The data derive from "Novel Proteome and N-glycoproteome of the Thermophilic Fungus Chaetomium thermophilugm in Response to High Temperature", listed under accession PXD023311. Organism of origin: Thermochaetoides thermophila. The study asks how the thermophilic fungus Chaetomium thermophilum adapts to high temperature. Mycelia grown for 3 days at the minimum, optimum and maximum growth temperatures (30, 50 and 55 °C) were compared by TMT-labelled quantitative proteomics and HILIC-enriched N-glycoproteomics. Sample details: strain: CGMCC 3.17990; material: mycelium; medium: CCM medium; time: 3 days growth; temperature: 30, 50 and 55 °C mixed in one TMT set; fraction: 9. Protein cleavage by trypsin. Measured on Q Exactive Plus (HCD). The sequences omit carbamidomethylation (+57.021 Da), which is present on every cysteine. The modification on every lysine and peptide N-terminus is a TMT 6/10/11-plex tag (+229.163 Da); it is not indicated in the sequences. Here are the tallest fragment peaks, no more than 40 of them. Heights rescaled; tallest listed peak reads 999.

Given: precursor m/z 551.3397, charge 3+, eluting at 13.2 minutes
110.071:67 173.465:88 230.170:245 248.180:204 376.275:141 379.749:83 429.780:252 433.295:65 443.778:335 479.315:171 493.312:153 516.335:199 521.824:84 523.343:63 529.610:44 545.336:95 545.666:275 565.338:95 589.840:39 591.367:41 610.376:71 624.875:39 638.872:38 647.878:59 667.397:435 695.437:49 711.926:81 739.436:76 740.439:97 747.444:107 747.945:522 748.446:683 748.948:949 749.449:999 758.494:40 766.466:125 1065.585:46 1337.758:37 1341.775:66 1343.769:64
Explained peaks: intact tag (230.170), y1+ (376.275), b3++ (379.749), b4++ (443.778), b5++ (493.312), b6++ (521.824), y2+ (523.343), p-H2O+++ (545.336), p-NH3+++ (545.666), b7++ (565.338), y3+ (610.376), b8++ (638.872), y4+ (667.397), b3+ (758.494), y5+ (766.466), y8+ (1065.585)
Best hit: KGNQVGSFK, confident
Precursor mass error: -3.2 ppm
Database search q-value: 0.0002
Source protein: Eukaryotic translation initiation factor 3 subunit B (PRT1, G0RXS6)
Neutral mass: 1650.997 Da